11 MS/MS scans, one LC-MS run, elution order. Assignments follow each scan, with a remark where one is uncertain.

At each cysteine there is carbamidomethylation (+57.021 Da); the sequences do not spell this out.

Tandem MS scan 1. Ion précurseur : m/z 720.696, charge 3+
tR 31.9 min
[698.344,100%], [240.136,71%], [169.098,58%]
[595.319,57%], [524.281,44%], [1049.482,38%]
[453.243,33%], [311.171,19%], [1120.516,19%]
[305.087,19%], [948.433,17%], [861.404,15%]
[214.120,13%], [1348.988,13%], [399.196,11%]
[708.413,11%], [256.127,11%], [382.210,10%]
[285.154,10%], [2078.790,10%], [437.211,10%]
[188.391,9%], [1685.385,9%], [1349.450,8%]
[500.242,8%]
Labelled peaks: 399.196 is y(3) +HDK, 500.242 is y(4) +T, 698.344 is y(6) +PT, 861.404 is y(7) +Y, 948.433 is y(8) +S, 1049.482 is y(9) +T, 1120.516 is y(10) +A, 169.098 is b(2) +PA, 240.136 is b(3) +A, 311.171 is b(4) +A, 382.210 is b(5) +A, 453.243 is b(6) +A, 524.281 is b(7) +A, 595.319 is b(8) +A, 708.413 is b(9) +L, 285.154 is int. AAAA, 437.211 is int. PTTH
Possible identities: {"PAAAAAAALETTATSYPTTHDK with an M+1 precursor": "90%"}

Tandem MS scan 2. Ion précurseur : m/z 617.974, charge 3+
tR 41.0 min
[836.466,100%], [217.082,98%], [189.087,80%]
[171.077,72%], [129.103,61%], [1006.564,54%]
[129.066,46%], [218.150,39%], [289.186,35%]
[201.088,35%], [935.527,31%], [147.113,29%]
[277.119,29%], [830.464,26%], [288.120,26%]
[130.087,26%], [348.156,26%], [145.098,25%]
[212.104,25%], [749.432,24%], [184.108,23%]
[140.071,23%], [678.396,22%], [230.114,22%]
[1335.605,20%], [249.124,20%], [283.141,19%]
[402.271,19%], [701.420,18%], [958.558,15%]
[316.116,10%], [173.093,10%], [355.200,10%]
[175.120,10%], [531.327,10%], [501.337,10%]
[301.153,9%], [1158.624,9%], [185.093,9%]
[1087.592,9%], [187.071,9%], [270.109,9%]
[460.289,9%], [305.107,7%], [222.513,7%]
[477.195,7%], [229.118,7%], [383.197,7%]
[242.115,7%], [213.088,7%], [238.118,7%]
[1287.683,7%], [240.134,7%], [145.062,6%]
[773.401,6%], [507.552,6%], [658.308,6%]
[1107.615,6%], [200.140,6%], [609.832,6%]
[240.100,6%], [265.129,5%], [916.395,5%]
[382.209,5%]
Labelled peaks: none
Possible identities: no peptide assigned

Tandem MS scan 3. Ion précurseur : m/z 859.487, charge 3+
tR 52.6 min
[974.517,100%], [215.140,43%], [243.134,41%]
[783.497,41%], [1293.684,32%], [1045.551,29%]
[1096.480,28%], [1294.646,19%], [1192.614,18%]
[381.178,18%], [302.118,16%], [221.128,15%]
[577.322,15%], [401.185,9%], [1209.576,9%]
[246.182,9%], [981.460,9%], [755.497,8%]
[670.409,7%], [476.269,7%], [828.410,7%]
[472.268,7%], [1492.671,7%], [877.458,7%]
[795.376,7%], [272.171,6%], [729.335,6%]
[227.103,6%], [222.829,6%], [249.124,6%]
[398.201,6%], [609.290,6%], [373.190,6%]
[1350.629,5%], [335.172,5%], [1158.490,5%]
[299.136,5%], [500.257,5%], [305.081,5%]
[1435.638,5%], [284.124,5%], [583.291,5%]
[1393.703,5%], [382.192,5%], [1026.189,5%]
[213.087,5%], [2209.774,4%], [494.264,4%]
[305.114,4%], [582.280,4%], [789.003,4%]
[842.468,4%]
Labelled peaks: none
Possible identities: no reliable match

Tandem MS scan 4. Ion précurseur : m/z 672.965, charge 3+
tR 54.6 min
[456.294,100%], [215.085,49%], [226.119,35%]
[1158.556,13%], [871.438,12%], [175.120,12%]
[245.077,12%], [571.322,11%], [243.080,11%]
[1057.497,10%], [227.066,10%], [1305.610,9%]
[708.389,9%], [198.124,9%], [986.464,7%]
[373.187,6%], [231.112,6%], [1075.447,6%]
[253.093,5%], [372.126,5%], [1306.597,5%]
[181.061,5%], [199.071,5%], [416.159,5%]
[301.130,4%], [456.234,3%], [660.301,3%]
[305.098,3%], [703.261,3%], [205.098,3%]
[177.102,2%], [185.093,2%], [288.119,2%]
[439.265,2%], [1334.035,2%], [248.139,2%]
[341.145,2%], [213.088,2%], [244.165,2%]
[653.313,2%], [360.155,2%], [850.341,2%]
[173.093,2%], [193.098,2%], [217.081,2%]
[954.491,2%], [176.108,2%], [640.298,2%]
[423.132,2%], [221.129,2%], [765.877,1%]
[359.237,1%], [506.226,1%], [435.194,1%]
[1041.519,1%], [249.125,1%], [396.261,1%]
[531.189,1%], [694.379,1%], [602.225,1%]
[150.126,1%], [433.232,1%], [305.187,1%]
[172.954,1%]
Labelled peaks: none
Possible identities: unknown

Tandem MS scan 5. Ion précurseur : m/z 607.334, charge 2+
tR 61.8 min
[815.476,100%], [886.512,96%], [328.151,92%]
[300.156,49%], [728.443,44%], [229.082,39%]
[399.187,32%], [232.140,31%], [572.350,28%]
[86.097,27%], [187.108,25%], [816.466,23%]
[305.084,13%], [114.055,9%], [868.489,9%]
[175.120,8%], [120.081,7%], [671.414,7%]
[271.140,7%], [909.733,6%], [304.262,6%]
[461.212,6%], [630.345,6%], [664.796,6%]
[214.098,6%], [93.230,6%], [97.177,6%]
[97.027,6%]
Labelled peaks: none
Possible identities: not identified

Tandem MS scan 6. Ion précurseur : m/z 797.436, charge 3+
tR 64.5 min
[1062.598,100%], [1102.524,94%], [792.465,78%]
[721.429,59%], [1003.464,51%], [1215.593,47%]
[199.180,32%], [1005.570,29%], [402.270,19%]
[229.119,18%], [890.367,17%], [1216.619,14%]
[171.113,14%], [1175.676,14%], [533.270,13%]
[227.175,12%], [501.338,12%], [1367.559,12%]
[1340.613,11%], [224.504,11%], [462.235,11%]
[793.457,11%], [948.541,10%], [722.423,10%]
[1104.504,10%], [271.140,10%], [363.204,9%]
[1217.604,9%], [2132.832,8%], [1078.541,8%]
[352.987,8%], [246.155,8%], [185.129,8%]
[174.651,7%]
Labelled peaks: none
Possible identities: no peptide assigned

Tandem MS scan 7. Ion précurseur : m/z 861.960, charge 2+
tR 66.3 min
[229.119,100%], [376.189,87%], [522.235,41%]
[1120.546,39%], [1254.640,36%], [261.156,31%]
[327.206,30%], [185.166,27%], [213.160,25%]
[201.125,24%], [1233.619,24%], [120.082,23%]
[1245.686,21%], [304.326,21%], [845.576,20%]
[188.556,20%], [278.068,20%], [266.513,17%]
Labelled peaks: none
Possible identities: unknown

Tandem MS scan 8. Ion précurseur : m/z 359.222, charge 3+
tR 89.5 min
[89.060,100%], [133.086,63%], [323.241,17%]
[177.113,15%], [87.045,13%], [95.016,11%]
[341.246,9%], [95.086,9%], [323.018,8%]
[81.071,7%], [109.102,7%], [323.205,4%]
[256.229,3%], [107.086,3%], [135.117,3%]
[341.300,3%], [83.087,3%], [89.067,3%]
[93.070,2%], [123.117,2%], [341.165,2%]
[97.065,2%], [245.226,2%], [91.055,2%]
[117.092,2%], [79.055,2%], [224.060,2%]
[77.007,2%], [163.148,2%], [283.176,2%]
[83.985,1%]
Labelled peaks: none
Possible identities: no reliable match

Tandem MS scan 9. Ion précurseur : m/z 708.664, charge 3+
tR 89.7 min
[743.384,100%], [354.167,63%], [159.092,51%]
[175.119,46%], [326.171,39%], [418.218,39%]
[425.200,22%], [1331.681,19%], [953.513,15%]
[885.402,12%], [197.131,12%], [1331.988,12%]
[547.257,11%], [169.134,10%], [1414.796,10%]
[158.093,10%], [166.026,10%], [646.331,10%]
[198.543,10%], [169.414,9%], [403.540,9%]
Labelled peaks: none
Possible identities: none found

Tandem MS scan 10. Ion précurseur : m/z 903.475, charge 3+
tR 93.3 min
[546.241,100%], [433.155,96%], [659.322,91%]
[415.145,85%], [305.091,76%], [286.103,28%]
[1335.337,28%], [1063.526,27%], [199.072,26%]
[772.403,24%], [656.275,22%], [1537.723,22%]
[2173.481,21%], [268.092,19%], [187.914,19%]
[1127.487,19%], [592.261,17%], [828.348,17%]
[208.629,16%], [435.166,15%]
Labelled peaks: none
Possible identities: not identified

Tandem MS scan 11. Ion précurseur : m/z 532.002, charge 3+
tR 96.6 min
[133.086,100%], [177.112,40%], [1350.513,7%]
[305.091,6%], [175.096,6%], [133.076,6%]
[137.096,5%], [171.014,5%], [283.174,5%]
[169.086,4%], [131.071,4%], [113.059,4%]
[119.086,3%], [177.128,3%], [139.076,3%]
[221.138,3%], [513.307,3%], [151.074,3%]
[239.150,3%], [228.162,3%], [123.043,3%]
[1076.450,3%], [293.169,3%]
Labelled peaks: none
Possible identities: no confident match

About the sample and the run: Organism(s): Sordaria macrospora. Sample details: genotype: wild type; medium: SWG medium. enzyme=trypsin. Instrument used: Q Exactive HF. Fragmentation used: HCD.